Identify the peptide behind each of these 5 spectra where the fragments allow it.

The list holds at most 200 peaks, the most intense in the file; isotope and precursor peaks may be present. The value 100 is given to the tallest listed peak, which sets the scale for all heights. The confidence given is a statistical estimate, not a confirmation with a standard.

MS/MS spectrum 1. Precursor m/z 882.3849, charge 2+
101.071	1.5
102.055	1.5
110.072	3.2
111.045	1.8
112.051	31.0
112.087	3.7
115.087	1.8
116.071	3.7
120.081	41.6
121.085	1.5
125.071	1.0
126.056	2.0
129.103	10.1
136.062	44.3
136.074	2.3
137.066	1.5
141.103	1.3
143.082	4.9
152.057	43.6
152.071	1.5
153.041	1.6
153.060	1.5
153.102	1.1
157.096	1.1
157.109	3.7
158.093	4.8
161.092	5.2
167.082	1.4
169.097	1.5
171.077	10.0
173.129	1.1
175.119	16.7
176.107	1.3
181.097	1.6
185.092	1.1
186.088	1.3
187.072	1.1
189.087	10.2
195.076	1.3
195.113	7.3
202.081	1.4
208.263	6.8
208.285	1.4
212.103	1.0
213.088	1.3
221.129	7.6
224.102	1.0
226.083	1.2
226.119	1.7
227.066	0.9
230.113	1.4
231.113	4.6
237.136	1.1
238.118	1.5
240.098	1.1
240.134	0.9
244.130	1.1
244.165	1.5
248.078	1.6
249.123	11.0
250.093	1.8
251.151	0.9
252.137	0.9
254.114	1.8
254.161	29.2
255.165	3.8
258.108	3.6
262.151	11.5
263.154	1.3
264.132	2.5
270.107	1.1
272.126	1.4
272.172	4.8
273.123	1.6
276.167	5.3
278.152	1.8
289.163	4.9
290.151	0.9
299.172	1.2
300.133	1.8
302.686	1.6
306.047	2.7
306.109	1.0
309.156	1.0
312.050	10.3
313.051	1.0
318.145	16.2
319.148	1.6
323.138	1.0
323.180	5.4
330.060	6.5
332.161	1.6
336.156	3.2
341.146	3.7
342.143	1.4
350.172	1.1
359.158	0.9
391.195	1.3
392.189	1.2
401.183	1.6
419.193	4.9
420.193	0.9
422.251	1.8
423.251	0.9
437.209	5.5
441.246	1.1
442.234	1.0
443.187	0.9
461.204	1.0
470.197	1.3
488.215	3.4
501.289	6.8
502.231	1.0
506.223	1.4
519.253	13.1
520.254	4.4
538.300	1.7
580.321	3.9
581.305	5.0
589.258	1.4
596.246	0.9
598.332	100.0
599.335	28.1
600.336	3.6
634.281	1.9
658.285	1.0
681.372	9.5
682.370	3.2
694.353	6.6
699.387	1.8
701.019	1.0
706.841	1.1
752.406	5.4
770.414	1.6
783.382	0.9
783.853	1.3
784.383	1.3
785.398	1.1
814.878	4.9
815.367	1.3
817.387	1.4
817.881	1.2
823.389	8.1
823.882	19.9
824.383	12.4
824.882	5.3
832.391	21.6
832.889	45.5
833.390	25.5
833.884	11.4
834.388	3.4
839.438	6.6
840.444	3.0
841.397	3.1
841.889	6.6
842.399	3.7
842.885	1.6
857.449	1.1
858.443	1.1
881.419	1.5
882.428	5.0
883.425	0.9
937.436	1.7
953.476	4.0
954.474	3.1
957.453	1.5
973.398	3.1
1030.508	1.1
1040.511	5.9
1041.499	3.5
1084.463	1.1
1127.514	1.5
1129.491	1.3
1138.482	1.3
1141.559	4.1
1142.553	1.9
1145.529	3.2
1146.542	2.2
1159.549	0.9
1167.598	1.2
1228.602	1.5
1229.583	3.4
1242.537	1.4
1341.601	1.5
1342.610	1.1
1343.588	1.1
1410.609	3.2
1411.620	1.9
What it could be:
1. STFTSTSNS[Phospho]ATPPQTR via the M+1 peak (prob. 75%)
2. STFTSTSNSAT[Phospho]PPQTR via the M+1 peak (prob. 20%)
These differ only in where the modification sits.
Fragment assignments under the best match: y5 = 598.332 | immonium F = 120.081 | y5 isotope = 599.335 | y1 = 175.119 | b3-H2O = 318.145 | int TF = 249.123 | b2 = 189.087 | b2-H2O = 171.077 | y6-H2O = 681.372 | int TF-CO = 221.129 | int PP = 195.113 | y8-H3PO4 = 839.438 | y10-H3PO4 = 1040.511 | y7-H2O = 752.406 | y2 = 276.167 | a2 = 161.092 | y5-NH3 = 581.305 | b4-H2O = 419.193 | y1-NH3 = 158.093 | int TF-H2O = 231.113 | y11-H3PO4 = 1141.559 | y9-H3PO4 = 953.476 | y5-H2O = 580.321 | immonium R-NH3 = 112.087 | y1-H2O = 157.109 | y5 2nd isotope = 600.336 | b3 = 336.156 | y6-H2O isotope = 682.370 | y9-H3PO4 isotope = 954.474 | y8-H3PO4 isotope = 840.444 | y11-H3PO4 isotope = 1142.553 | int PQ = 226.119 | int TFT-H2O = 332.161 | b3-H2O isotope = 319.148 | y7 = 770.414 | y12-H3PO4 = 1228.602 | immonium Q = 101.071 | immonium F isotope = 121.085 | b5-H2O = 506.223 | int QT = 230.113 | int SN = 202.081 | y10 = 1138.482 | int TFT = 350.172 | int QT-H2O = 212.103 | b4-H2O isotope = 420.193

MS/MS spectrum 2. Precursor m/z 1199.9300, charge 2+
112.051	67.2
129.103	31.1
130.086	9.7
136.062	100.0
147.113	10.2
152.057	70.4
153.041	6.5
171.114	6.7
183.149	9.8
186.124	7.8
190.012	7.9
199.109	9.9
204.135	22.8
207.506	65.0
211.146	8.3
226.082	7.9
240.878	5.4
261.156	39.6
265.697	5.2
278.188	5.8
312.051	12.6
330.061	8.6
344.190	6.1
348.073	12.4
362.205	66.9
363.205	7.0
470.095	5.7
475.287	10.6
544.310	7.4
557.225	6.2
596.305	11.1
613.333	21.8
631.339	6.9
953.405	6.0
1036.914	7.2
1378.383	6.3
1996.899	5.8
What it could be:
1. IPTNEDS[Phospho]DDDEDENSS[Phospho]ITGGK via the M+1 peak (prob. 30%)
2. IPTNEDS[Phospho]DDDEDENS[Phospho]SITGGK via the M+1 peak (prob. 20%)
3. IPT[Phospho]NEDSDDDEDENSS[Phospho]ITGGK via the M+1 peak (prob. 20%)
4. IPT[Phospho]NEDSDDDEDENS[Phospho]SITGGK via the M+1 peak (prob. 10%)
These differ only in where the modification sits.
Fragment assignments under the best match: y4 = 362.205 | y3 = 261.156 | y1-H2O = 129.103 | y2 = 204.135 | y5 = 475.287 | y1 = 147.113 | a2 = 183.149 | y1-NH3 = 130.086 | b2 = 211.146 | y2-H2O = 186.124 | y6-H3PO4 = 544.310 | y4 isotope = 363.205 | y7-H3PO4 = 631.339 | int PTNED = 557.225 | y4-H2O = 344.190

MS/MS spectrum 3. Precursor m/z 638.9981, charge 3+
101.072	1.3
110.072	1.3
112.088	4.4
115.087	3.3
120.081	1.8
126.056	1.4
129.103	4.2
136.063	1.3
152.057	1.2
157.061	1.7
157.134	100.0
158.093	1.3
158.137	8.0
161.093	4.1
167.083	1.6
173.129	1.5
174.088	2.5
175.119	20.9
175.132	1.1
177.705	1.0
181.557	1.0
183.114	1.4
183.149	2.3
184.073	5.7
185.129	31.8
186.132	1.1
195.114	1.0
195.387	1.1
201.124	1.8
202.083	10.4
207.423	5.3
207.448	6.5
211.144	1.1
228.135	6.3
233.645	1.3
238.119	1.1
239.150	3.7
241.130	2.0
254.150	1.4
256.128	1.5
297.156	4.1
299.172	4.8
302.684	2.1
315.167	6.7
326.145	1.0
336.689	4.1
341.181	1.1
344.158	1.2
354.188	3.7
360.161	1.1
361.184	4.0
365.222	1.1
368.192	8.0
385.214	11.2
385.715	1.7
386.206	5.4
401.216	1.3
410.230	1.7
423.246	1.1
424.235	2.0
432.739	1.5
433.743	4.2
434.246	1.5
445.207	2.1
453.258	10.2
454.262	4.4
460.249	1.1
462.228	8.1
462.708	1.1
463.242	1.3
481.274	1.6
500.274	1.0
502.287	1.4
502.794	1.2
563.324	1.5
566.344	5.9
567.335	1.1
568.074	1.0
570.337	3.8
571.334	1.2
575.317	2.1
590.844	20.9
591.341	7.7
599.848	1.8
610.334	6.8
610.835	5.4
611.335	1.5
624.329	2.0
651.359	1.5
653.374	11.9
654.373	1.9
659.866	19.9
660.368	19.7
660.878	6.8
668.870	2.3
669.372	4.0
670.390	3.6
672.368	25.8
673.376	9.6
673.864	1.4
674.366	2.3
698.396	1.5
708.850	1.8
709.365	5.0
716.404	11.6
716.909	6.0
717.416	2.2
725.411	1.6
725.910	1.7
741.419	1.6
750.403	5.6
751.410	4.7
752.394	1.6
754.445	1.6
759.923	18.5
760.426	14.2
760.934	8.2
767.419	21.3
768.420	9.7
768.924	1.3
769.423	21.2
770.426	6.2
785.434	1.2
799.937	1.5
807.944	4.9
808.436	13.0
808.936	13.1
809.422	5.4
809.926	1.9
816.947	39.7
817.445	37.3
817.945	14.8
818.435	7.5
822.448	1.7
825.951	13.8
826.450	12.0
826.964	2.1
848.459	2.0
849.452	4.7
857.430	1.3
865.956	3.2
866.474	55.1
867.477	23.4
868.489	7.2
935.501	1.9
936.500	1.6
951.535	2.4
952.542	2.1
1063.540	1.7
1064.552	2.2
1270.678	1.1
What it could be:
1. ALNSIVRQS[Phospho]PPPITGER (prob. 99%)
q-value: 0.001 | Peptide ends: one end was not made by the enzyme | Residues whose order the peaks leave open: A1-L2, V6-S9, G15-E16
Fragment assignments: a2 = 157.134 | y8 = 866.474 | y15-H3PO4++ = 816.947 | y15-H3PO4++ isotope = 817.445 | b2 = 185.129 | y6 = 672.368 | y8 isotope = 867.477 | y7 = 769.423 | y1 = 175.119 | y12-H3PO4++ = 659.866 | y12-H3PO4++ isotope = 660.368 | y14-H3PO4++ = 759.923 | y15-H3PO4++ 2nd isotope = 817.945 | y14-H3PO4++ isotope = 760.426 | y13-H3PO4++ = 716.404 | y7++ = 385.214 | int NS = 202.083 | y6 isotope = 673.376 | y14-H3PO4++ 2nd isotope = 760.934 | y4 = 462.228 | a2 isotope = 158.137 | b4-H2O = 368.192 | y11-H3PO4++ = 610.334 | int LNS = 315.167 | int LN = 228.135 | y7 isotope = 770.426 | y13-H3PO4++ isotope = 716.909 | int NS-H2O = 184.073 | b4 = 386.206 | y11-H3PO4++ isotope = 610.835 | b3 = 299.172 | y8-NH3 = 849.452 | immonium R-NH3 = 112.088 | y8++ = 433.743 | int LNS-H2O = 297.156 | y6++ = 336.689 | y3 = 361.184 | int NS-CO = 174.088 | b9-H3PO4 = 951.535 | int PI-CO = 183.149 | y13-H3PO4++ 2nd isotope = 717.416 | y5 = 575.317 | b9-H3PO4 isotope = 952.542 | y4-NH3 = 445.207 | y8-H2O = 848.459 | y9-H3PO4 = 935.501 | int SI = 201.124 | y12++ = 708.850 | y7++ isotope = 385.715 | b5-H2O = 481.274 | y9-H3PO4 isotope = 936.500 | y7-NH3 = 752.394 | int PPPITG = 563.324 | y8++ isotope = 434.246 | y11-H3PO4++ 2nd isotope = 611.335 | int SI-CO = 173.129 | int SI-H2O = 183.114 | immonium Q = 101.072 | y15-NH3++ = 857.430 | y1-NH3 = 158.093 | y3-NH3 = 344.158 | b2 isotope = 186.132 | int PI = 211.144 | int PP = 195.114

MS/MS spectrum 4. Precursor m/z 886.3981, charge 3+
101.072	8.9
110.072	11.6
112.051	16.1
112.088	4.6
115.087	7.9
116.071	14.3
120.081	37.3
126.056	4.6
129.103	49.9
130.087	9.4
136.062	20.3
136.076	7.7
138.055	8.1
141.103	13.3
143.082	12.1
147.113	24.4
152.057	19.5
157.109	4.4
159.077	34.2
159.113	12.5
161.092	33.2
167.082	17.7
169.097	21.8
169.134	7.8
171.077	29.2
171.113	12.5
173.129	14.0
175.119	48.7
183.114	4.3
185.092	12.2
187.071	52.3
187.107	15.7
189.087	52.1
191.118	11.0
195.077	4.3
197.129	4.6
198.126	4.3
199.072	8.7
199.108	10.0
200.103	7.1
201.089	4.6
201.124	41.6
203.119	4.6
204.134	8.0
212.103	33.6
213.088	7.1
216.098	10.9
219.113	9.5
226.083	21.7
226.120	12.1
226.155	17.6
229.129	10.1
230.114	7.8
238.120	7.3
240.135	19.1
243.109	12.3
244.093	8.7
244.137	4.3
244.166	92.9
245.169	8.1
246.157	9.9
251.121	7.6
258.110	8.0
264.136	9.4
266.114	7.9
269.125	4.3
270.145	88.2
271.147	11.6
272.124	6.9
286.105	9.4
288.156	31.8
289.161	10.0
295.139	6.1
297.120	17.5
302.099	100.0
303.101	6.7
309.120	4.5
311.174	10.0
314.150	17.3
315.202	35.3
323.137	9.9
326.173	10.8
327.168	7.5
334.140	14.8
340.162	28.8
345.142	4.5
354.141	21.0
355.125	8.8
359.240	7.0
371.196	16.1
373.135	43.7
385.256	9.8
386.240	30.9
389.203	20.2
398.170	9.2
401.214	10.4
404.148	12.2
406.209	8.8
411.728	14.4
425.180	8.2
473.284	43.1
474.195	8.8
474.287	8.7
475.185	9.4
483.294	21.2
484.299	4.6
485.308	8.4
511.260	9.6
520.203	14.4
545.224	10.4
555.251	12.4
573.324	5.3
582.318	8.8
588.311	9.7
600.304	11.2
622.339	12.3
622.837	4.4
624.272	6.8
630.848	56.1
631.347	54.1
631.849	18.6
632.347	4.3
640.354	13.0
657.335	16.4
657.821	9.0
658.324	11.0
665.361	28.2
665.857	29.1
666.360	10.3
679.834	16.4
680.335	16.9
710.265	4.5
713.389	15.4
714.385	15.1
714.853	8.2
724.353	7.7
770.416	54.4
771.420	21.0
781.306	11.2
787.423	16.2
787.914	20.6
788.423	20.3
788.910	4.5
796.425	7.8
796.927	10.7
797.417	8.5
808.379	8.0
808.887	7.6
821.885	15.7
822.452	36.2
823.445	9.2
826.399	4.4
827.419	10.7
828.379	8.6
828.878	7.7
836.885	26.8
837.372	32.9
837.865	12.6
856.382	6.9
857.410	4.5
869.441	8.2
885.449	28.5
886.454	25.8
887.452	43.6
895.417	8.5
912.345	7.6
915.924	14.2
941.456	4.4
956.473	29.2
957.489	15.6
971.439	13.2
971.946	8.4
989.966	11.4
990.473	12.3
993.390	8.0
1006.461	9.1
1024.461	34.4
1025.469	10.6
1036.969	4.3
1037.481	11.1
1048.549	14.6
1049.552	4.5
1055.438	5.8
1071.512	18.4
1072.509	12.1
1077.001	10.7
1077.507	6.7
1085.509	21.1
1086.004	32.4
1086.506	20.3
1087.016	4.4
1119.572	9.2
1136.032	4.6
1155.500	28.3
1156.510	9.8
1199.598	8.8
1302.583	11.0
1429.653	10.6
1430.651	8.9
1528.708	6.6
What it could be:
1. TSVTPNQSQSVDDKDADLS[Phospho]DNLAR via the M+1 peak (prob. 95%)
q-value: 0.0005 | Residues whose order the peaks leave open: T1-S2, P5-N6, Q7-S19
Fragment assignments: int DAD = 302.099 | b3-H2O = 270.145 | y7-H3PO4 = 770.416 | b2 = 189.087 | y1 = 175.119 | y4 = 473.284 | a2 = 161.092 | y20-H3PO4++ isotope = 1086.004 | b3 = 288.156 | b2-H2O = 171.077 | y9-H3PO4 = 956.473 | int PNQ = 340.162 | y20-H3PO4++ = 1085.509 | y7-H3PO4 isotope = 771.420 | y20-H3PO4++ 2nd isotope = 1086.506 | b4 = 389.203 | y10-H3PO4 = 1071.512 | y6-H3PO4 = 657.335 | b4-H2O = 371.196 | y17-H3PO4++ = 915.924 | int PNQSQ = 555.251 | y10-H3PO4 isotope = 1072.509 | b3-H2O isotope = 271.147 | b6 = 600.304 | y12-H3PO4++ isotope = 658.324 | y13-H3PO4 = 1429.653 | y2-NH3 = 229.129 | b3 isotope = 289.161 | y2 = 246.157 | y5 = 588.311 | y12-H3PO4++ = 657.821 | immonium Q = 101.072 | y13-H3PO4 isotope = 1430.651 | y11-H3PO4 = 1199.598 | y4 isotope = 474.287 | b16-H2O++ = 828.379 | y15-H3PO4++ = 808.379 | b16-H2O++ isotope = 828.878 | y15-H3PO4++ isotope = 808.887 | y3 = 359.240 | int DAD isotope = 303.101 | y21-H3PO4++ = 1136.032 | immonium R-NH3 = 112.088 | y20-H3PO4++ 3rd isotope = 1087.016 | y1-H2O = 157.109 | y19-H3PO4++ = 1036.969

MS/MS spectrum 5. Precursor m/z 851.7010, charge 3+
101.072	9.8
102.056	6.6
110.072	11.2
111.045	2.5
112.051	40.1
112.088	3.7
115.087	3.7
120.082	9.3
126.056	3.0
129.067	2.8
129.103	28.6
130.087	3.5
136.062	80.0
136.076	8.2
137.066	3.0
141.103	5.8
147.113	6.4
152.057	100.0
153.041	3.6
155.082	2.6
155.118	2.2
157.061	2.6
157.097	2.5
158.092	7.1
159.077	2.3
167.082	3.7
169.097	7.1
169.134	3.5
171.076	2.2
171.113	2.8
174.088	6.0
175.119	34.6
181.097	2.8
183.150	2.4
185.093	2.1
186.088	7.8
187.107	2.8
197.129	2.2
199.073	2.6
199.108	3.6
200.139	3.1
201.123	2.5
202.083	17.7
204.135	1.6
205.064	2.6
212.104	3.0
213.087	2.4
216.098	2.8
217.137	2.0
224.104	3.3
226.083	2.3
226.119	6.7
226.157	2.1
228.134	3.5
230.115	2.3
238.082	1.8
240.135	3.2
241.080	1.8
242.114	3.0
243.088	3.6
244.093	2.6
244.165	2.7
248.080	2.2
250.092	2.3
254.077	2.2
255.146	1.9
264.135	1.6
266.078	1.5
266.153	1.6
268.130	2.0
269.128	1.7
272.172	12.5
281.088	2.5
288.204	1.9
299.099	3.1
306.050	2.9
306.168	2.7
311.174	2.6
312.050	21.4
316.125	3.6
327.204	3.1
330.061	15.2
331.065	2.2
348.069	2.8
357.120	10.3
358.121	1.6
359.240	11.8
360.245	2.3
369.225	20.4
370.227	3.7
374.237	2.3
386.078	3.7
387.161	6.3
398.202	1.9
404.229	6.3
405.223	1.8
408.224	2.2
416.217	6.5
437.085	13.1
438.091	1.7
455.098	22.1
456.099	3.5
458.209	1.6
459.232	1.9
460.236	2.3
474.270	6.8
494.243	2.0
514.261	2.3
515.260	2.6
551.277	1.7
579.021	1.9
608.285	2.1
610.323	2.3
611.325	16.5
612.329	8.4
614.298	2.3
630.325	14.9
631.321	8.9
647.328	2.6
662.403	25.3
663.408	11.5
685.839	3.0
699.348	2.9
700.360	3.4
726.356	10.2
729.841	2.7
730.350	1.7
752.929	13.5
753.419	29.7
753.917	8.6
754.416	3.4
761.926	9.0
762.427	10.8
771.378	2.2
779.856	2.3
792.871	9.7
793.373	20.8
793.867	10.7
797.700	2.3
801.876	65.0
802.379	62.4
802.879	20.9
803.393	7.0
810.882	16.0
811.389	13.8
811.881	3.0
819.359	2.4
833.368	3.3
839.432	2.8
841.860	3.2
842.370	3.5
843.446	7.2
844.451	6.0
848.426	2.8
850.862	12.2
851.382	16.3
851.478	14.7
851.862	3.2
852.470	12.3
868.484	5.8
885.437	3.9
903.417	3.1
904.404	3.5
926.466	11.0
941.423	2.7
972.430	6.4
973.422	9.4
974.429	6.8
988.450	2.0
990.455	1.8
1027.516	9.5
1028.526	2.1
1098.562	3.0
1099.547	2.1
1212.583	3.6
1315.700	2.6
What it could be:
1. NSNANGNSQS[Phospho]QSANATSIDHDAIR via the M+1 peak (prob. 55%)
2. NSNANGNS[Phospho]QSQSANATSIDHDAIR via the M+1 peak (prob. 30%)
3. NSNANGNSQSQS[Phospho]ANATSIDHDAIR via the M+1 peak (prob. 10%)
These differ only in where the modification sits.
Fragment assignments under the best match: y1 = 175.119 | b2 = 202.083 | y5 = 611.325 | y3 = 359.240 | immonium H = 110.072 | y8 = 926.466 | y6 = 726.356 | immonium Q = 101.072 | y9 = 1027.516 | y5 isotope = 612.329 | y1-NH3 = 158.092 | y4 = 474.270 | b4 = 387.161 | a2 = 174.088 | immonium R-NH3 = 112.088 | y11 = 1212.583 | b3 = 316.125 | y15++ = 833.368 | b3-NH3 = 299.099 | y10 = 1098.562 | y13++ = 685.839 | y7 = 839.432 | y5++ = 306.168 | y9++ = 514.261 | y3 isotope = 360.245 | y9 isotope = 1028.526 | y2 = 288.204

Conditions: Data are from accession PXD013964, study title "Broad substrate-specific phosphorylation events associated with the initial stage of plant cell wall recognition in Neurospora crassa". The sample was obtained from Neurospora crassa. Proteolysis was carried out with trypsin. These spectra were measured on Q Exactive.